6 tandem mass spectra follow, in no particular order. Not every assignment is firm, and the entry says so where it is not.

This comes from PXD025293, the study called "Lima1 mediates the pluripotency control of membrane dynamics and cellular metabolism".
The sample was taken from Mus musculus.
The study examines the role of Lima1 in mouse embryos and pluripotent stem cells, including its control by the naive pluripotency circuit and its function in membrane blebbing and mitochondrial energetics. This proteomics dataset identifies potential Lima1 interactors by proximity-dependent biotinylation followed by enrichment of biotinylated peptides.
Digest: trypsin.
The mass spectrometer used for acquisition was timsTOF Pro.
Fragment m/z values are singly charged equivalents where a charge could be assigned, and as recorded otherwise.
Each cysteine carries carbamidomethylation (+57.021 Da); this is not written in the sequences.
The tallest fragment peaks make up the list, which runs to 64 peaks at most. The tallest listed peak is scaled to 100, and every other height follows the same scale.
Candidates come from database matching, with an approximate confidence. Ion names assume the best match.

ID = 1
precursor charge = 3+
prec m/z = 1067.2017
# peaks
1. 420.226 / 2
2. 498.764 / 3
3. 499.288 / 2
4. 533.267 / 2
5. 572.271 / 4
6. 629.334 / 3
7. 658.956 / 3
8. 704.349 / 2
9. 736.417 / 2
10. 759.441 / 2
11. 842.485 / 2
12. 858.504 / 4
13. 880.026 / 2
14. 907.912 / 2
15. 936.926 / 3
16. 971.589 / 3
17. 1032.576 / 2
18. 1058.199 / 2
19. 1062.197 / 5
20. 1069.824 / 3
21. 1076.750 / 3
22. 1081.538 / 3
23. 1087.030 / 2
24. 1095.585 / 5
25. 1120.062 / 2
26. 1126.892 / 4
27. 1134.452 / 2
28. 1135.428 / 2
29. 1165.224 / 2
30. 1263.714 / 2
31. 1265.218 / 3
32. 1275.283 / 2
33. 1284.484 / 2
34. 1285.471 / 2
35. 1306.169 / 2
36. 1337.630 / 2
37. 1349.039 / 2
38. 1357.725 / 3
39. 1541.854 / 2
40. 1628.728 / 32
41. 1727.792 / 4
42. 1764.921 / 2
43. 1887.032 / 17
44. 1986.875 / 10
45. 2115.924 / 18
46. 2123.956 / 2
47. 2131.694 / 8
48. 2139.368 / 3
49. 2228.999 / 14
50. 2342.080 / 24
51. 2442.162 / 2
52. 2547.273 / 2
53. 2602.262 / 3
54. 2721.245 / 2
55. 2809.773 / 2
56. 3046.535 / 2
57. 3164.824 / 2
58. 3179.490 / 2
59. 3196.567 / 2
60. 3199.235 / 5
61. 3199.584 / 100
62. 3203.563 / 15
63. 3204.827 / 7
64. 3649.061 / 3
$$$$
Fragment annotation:
* 3199.584 = precursor
* 1628.728 = y14
* 2342.080 = y21
* 2115.924 = y19
* 2228.999 = y20
* 1986.875 = y18
* 572.271 = y10^2
* 1727.792 = y15
* 858.504 = b8
* 629.334 = b6-NH3
* 971.589 = b9
* 907.912 = y16^2
* 759.441 = b7
* 499.288 = b5
Peptide: LNALSFLVLLEDGSVPCEVPHFASPTACR
P(correct): 90%
Explained intensity: 59%
Backbone bonds with an ion: 10 of 28
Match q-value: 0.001

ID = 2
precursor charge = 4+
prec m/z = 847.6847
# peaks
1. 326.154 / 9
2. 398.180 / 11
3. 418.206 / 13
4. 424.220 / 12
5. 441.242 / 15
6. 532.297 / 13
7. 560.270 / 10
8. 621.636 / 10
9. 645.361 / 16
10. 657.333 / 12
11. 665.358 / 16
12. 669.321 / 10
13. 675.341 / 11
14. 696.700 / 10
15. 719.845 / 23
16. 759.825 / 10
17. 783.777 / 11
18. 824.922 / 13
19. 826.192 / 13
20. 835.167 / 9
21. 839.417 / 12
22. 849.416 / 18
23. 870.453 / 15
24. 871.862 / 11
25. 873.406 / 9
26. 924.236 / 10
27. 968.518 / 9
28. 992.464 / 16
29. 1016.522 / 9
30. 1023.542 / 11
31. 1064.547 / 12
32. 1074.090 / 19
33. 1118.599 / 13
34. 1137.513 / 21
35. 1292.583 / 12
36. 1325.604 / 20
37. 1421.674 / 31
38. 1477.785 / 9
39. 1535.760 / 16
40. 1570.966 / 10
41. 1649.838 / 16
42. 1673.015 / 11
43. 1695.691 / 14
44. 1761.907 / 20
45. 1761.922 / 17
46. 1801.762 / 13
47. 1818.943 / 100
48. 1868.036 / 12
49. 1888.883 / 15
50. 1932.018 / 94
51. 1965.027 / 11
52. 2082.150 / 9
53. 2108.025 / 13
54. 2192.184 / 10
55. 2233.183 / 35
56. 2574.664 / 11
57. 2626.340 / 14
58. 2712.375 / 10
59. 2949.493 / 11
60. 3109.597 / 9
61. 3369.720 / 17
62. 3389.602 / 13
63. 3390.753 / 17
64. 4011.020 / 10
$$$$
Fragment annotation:
* 1818.943 = y16
* 1932.018 = y17
* 2233.183 = y20
* 1137.513 = b10-H2O
* 1325.604 = b12-H2O
* 1761.922 = y15
* 1535.760 = y13
* 992.464 = b9
* 441.242 = b4
* 2626.340 = y23
* 824.922 = y14^2
* 424.220 = b4-NH3
* 657.333 = b6-H2O
* 1868.036 = y17-CH4SO
* 675.341 = b6
* 873.406 = b8-H2O
* 2082.150 = y19-CH4SO
Peptide: QNVVFSSETYSTLIGLLLSKDDFTQAM(+15.99)HVK
P(correct): 90%
Explained intensity: 41%
Backbone bonds with an ion: 10 of 29
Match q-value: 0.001

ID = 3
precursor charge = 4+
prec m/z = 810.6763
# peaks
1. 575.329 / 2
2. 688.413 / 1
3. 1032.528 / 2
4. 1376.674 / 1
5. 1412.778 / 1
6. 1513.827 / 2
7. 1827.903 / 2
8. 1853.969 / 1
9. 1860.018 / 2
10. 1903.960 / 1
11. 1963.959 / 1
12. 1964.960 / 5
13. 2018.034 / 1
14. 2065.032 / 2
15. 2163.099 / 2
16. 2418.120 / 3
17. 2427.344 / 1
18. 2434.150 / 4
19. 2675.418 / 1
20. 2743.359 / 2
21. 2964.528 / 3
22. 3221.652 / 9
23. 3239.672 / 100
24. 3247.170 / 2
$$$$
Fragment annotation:
* 3239.672 = precursor
* 1964.960 = y16
* 2964.528 = b25
* 1827.903 = y15
* 2163.099 = y18
* 1032.528 = y17^2
* 575.329 = b5
* 1513.827 = b13
* 1412.778 = b12
* 688.413 = b6
Peptide: RTVAFLNQFVVHTVQFLNRFSAVCEEK
P(correct): 90%
Explained intensity: 79%
Backbone bonds with an ion: 8 of 26
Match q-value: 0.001

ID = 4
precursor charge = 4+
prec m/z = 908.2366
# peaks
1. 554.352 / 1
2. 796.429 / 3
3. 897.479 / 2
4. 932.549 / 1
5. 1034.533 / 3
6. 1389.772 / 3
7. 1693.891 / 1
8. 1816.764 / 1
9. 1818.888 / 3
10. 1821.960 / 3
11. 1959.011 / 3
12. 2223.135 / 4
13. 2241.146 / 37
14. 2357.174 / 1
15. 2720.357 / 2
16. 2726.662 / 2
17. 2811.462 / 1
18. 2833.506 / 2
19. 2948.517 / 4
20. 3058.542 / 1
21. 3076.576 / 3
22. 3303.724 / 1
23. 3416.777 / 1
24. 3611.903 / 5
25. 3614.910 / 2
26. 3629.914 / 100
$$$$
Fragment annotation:
* 3629.914 = precursor
* 2241.146 = y20
* 2948.517 = y26
* 2223.135 = y20-H2O
* 1389.772 = b12
* 3076.576 = b28
* 1959.011 = y17
* 1034.533 = y8
* 1821.960 = y16
* 796.429 = y6
* 897.479 = y7
* 932.549 = b8
* 554.352 = b5
* 3058.542 = y27-H2O
* 1693.891 = y14
* 2811.462 = y25
Peptide: VLDILQHIQTLDPGQHGAVGYLVQHTLEHIER
P(correct): 90%
Explained intensity: 90%
Backbone bonds with an ion: 12 of 31
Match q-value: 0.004

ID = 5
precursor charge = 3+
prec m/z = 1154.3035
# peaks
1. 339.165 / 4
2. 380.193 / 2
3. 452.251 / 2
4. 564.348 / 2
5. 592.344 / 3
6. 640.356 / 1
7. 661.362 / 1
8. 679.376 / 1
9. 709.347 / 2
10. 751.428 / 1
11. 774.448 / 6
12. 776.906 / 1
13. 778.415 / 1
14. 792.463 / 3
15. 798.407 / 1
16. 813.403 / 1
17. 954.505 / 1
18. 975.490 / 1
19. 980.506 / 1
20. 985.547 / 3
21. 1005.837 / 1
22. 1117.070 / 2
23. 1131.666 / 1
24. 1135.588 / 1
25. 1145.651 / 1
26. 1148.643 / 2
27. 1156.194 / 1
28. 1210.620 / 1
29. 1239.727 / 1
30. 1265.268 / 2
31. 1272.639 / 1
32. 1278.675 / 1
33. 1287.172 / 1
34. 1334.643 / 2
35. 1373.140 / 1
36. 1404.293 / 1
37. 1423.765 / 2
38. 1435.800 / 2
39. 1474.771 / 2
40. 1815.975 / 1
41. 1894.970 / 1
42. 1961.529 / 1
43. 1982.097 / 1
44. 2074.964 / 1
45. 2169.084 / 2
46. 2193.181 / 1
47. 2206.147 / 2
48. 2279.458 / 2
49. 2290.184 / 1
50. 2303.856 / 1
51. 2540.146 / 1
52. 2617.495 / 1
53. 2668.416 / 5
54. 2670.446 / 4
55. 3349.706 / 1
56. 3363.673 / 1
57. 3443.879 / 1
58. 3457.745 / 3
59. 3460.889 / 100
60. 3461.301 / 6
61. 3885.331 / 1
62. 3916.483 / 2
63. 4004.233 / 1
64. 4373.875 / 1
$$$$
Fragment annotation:
* 3460.889 = precursor
* 774.448 = b7-H2O
* 592.344 = b5
* 792.463 = b7
* 380.193 = b3
* 1117.070 = y20^2
* 564.348 = a5
* 661.362 = b6-H2O
* 679.376 = b6
* 1982.097 = b18
Peptide: EHLLVSIPLLISHLEAESIVVHTYAAHALER
P(correct): 60%

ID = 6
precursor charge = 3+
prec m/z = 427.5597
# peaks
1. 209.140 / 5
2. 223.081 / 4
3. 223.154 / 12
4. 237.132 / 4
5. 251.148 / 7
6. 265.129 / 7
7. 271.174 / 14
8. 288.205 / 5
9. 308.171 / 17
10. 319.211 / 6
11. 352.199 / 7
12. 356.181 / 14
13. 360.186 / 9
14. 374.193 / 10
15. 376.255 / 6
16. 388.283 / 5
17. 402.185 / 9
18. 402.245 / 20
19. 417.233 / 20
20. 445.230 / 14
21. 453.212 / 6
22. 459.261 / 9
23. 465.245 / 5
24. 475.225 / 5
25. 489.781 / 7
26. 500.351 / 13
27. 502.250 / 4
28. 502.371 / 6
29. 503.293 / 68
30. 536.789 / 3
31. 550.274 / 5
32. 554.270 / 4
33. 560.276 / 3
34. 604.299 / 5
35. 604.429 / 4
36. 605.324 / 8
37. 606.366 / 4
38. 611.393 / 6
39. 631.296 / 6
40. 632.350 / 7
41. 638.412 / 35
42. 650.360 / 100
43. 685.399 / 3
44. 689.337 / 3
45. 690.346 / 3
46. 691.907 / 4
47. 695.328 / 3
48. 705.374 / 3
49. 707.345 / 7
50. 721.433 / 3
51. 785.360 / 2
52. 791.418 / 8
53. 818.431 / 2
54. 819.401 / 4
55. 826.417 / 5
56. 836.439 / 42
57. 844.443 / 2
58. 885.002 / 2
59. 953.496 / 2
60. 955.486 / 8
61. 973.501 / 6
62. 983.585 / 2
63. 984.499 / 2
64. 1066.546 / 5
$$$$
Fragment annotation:
* 650.360 = y5
* 503.293 = y4
* 836.439 = y6
* 402.245 = y3
* 417.233 = a4
* 308.171 = b3
* 445.230 = b4
* 271.174 = y2-NH3
* 374.193 = internal HVH
* 955.486 = y7-H2O
* 605.324 = y9^2
* 632.350 = y5-H2O
* 973.501 = y7
* 288.205 = y2
* 536.789 = y8^2
* 818.431 = y6-H2O
Peptide: AHVHWFTNIR
P(correct): 99%
Explained intensity: 55%
Backbone bonds with an ion: 8 of 9
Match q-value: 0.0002